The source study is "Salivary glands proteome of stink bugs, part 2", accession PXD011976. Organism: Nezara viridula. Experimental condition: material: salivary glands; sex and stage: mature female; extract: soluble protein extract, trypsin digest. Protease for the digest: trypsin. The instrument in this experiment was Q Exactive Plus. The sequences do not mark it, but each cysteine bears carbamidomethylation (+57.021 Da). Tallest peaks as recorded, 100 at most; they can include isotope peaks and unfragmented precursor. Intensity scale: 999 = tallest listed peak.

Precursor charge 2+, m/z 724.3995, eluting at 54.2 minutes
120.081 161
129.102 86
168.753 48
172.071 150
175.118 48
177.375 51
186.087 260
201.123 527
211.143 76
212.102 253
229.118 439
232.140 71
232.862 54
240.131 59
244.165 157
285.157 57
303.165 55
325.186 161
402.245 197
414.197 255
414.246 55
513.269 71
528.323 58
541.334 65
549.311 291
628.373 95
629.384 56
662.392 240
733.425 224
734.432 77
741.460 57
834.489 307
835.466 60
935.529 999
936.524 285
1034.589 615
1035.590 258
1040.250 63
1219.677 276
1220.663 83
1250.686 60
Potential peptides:
1. DIGQVTTALFGLGR: 0.99
PTMs: none
Calculated monoisotopic mass: 1446.7831 Da
Explained intensity: 76%
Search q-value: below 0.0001
Protein's organism: Nezara viridula
Neutral mass: 1446.784 Da
Order not shown by the fragments: D1-I2, G3-Q4, G11-L12
Peak annotations: 120.08 -> imm. F, 175.12 -> y1, 186.09 -> int GQ, 201.12 -> a2, 229.12 -> b2, 232.14 -> y2, 285.16 -> int GQV, 402.25 -> y4, 414.20 -> b4, 513.27 -> b5, 549.31 -> y5, 662.39 -> y6, 733.43 -> y7, 734.43 -> y7 M+1, 834.49 -> y8, 935.53 -> y9, 936.52 -> y9 M+1, 1034.59 -> y10, 1035.59 -> y10 M+1, 1219.68 -> y12